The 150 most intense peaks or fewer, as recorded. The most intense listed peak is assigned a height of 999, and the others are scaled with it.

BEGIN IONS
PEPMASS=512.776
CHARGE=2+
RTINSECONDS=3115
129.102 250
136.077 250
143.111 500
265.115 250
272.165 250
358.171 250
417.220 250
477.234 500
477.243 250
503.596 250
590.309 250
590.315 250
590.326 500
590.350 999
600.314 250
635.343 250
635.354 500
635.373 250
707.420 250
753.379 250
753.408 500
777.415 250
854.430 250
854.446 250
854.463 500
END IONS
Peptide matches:
- GITYLTNSR - almost certain, 99%
Mods: none
Formula: C44H73N13O15
Calculated monoisotopic mass: 1023.5349 Da
Bond coverage: 4 of 8
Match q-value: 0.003
Source protein: monodehydroascorbate reductase (NADH) (CHLRE_17g712100v5, A0A2K3CPN0)
Residues: 83-91
Protein's organism: Chlamydomonas reinhardtii
Measured neutral mass: 1023.537 Da
Residues the ladder does not order: G1-I2, T6-R9
Interpreted peaks: 136.077 [imm(Y)] | 272.165 [b3] | 417.220 [b4-H2O] | 477.243 [y4] | 590.326 [y5] | 753.379 [y6] | 854.430 [y7]

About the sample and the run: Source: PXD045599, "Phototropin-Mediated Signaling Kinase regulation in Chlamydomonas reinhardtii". Sample: Chlamydomonas reinhardtii. Proteins were subjected to digestion with trypsin. MS instrument: TripleTOF 5600.